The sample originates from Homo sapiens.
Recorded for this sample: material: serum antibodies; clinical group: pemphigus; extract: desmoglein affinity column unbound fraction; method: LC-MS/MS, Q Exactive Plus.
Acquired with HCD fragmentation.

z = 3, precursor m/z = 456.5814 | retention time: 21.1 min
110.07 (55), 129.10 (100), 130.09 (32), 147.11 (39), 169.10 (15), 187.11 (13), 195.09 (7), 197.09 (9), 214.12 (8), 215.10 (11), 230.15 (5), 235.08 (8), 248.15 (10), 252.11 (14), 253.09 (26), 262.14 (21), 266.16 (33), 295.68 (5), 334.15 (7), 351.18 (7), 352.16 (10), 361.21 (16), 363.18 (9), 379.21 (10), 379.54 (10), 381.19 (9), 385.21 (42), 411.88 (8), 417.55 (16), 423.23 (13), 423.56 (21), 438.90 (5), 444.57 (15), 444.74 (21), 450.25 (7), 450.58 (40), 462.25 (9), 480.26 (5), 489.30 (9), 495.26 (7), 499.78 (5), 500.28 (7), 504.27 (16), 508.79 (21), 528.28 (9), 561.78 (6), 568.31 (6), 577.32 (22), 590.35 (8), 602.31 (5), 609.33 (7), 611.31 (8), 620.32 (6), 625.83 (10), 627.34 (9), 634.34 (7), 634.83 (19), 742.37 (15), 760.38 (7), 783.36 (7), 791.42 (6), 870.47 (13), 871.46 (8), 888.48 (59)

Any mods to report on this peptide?
Yes, this peptide has deamidation on N2.

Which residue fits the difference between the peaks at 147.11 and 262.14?
Gap 115.03: aspartate (D), residue mass 115.03.

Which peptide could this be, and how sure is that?
* VN(deam)HKPSNTKVDK, very high, 98%

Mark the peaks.
  110.07 immonium H
  129.10 y1-H2O
  130.09 y1-NH3
  147.11 y1
  187.11 a2
  197.09 b2-H2O
  215.10 b2
  230.15 int(TK)
  253.09 int(N(deam)H)
  262.14 y2
  266.16 int(HK)
  295.68 y5++
  334.15 b3-H2O
  352.16 b3
  361.21 y3
  381.19 int(N(deam)HK)
  385.21 y10+++
  423.56 y11+++
  444.74 y8++
  450.25 int(HKPS)
  450.58 precursor-H2O+++
  462.25 b4-H2O
  480.26 b4
  489.30 y4
  495.26 b9-H2O++
  499.78 y9-H2O++
  500.28 y9-NH3++
  504.27 b9++
  508.79 y9++
  528.28 int(PSNTK)
  568.31 y10-H2O++
  590.35 y5
  602.31 b11-H2O++
  611.31 b11++
  625.83 y11-H2O++
  627.34 int(PSNTKV)
  634.83 y11++
  791.42 y7
  870.47 y8-H2O
  888.48 y8